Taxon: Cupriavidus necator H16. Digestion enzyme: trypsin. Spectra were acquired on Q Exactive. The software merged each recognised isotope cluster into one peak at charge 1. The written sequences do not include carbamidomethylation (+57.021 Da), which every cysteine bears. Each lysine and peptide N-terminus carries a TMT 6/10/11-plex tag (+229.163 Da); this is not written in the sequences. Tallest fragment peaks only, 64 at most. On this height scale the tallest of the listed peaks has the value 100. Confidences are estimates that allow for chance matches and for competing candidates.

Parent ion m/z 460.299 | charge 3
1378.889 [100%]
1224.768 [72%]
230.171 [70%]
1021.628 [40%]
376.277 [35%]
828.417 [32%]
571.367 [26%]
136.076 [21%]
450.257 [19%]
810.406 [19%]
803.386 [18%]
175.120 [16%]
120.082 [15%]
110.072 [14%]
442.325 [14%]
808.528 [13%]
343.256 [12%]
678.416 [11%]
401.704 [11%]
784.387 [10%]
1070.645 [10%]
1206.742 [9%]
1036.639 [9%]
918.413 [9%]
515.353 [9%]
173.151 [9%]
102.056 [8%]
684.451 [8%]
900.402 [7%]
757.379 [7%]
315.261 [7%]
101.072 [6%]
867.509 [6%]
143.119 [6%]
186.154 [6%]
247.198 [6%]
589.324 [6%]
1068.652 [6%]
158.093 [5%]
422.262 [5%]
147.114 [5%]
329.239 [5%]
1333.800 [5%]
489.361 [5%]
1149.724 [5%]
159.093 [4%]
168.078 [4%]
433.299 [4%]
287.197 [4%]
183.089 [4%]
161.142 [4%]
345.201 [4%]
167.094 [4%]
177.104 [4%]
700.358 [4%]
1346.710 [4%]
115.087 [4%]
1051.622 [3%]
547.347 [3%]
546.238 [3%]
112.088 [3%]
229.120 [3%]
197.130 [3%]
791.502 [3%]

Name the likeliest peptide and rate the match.
IVEIYRK [95%]

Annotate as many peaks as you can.
102.056	imm E
112.088	imm R-NH3
136.076	imm Y
230.171	tag ion
315.261	a1
343.256	b1
376.277	y1
442.325	b2
515.353	y2-NH3
571.367	b3
678.416	y3-NH3
684.451	b4
791.502	y4-NH3
808.528	y4
1036.639	y6
1378.889	p